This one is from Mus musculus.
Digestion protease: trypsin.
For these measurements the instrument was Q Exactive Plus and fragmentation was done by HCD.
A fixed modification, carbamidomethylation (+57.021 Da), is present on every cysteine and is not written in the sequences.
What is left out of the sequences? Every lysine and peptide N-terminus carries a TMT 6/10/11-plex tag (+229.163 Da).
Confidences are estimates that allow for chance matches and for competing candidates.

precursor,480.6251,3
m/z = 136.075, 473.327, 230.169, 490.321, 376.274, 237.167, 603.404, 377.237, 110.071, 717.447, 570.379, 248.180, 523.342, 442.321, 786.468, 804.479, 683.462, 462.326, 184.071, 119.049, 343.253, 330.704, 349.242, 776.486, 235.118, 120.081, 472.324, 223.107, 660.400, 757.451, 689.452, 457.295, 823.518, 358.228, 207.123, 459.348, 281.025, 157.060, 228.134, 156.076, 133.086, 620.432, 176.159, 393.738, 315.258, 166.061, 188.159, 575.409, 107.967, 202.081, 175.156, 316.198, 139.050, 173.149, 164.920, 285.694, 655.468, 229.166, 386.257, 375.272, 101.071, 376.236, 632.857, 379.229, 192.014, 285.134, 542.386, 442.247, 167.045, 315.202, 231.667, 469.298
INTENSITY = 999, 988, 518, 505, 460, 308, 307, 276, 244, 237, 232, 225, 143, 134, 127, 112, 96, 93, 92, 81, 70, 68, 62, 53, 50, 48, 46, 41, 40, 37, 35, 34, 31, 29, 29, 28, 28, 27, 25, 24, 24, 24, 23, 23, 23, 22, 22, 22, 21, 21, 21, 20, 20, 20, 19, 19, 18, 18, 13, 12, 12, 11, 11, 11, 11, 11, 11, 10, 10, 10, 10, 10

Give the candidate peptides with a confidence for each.
- FIINSYPK	very strong

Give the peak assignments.
  376.274 y1 +K
  473.327 y2 +P
  237.167 y2++
  377.237 b1 +F
  490.321 b2 +I
  603.404 b3 +I
  717.447 b4 +N
  804.479 b5 +S
  786.468 b5-H2O
  349.242 a1
  462.326 a2
  575.409 a3
  689.452 a4
  776.486 a5
  184.071 int. NS-H2O
  202.081 int. NS
  228.134 int. IN
  120.081 imm(F)
  136.075 imm(Y)
  230.169 cleaved tag

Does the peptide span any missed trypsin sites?
No site was missed.

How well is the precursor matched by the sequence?
m/z calculated: 480.6269. Resulting error: -3.8 ppm.

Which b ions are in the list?
b1, b2, b3, b4 and b5.